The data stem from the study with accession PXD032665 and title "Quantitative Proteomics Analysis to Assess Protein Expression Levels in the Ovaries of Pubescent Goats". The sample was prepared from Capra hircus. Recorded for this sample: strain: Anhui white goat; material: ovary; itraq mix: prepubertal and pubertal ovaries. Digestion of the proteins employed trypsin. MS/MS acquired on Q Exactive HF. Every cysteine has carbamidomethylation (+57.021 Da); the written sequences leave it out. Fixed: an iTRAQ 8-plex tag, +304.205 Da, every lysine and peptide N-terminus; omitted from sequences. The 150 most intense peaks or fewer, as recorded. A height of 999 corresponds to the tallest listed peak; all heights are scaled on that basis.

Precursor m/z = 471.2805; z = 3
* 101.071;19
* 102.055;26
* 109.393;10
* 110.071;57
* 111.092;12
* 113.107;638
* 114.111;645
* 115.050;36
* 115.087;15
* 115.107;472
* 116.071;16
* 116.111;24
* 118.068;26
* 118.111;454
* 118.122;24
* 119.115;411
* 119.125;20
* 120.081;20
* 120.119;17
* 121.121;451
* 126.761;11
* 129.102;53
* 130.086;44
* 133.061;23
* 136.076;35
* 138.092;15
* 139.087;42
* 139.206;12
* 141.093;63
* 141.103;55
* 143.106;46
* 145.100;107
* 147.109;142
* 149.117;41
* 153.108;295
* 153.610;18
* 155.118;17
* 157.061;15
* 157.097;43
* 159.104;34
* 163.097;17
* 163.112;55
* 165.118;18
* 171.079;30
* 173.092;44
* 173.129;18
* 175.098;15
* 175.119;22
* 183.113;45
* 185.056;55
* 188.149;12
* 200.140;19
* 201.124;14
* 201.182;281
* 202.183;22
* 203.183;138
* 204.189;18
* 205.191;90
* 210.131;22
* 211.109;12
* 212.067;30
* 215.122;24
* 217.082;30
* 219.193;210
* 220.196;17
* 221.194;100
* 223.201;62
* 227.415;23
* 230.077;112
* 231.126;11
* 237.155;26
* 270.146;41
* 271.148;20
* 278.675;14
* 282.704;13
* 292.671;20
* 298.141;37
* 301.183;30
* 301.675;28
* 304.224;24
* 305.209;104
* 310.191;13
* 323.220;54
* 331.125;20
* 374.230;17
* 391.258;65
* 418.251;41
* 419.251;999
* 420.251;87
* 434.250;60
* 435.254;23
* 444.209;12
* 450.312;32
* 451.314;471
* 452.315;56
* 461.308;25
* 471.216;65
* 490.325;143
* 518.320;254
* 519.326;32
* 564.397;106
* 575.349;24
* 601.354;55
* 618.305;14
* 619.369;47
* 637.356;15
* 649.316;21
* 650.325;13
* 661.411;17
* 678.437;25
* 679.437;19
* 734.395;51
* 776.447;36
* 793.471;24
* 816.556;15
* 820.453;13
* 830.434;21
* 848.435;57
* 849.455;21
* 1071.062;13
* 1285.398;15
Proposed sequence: NVTN[Deamidated]NLK
Confidence: 98%
Lower-ranked matches: n/a
Modifications: deamidation on N4 | Matched intensity: 63% | Backbone bonds with an ion: 6 of 6 | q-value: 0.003
What each peak is:
419.251 b1
114.111 tag reporter
113.107 tag reporter
115.107 tag reporter
451.314 y1
118.111 tag reporter
121.121 tag reporter
119.115 tag reporter
518.320 b2
490.325 a2
230.077 int(N[Deamidated]N)
564.397 y2
305.209 tag ion
420.251 b1 iso1
391.258 a1
848.435 b5
452.315 y1 iso1
601.354 b3-H2O
734.395 b4
619.369 b3
776.447 y4-NH3
519.326 b2 iso1
217.082 int(TN[Deamidated])
678.437 y3
118.122 tag reporter
793.471 y4
116.111 tag reporter
830.434 b5-H2O
331.125 int(TN[Deamidated]N)
679.437 y3 iso1
120.119 tag reporter
661.411 y3-NH3
282.704 y2++
444.209 int(TN[Deamidated]NL)